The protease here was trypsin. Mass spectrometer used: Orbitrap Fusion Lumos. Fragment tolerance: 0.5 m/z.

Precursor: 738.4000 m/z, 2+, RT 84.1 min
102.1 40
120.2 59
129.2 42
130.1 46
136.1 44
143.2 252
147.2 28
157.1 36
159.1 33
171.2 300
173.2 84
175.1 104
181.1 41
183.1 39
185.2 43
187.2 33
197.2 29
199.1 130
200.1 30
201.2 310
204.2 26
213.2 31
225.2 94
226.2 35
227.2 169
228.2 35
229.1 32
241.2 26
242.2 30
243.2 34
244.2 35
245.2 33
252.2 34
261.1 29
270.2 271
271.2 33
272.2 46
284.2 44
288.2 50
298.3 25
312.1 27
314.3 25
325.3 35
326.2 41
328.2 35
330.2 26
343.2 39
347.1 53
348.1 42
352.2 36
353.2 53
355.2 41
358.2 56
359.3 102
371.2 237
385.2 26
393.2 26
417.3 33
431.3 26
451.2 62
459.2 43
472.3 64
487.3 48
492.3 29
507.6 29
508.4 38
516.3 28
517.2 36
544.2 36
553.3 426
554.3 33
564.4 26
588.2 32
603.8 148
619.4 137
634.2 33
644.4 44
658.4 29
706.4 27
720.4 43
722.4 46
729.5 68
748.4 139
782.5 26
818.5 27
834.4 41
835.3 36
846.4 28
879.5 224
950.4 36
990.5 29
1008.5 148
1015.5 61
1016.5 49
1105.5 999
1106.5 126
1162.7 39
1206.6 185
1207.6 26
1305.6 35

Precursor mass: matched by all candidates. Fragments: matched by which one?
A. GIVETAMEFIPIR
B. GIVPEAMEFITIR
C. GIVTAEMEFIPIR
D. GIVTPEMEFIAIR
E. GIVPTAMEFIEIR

Chosen: D (GIVTPEMEFIAIR). Matched fragment ions of the b and y series: 8 for A, 7 for B, 11 for C, 16 for D and 9 for E.

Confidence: 99%
Marked peaks: 175.1 y1 | 288.2 y2 | 359.3 y3 | 472.3 y4 | 619.4 y5 | 748.4 y6 | 879.5 y7 | 1008.5 y8 | 1105.5 y9 | 553.3 y9(2+) | 1206.6 y10 | 603.8 y10(2+) | 1305.6 y11 | 171.2 b2 | 270.2 b3 | 371.2 b4 | 157.1 y1-H2O | 990.5 y8-H2O | 252.2 b3-H2O | 353.2 b4-H2O | 143.2 a2 | 242.2 a3 | 343.2 a4 | 120.2 F immonium | 1106.5 y9 13C | 1207.6 y10 13C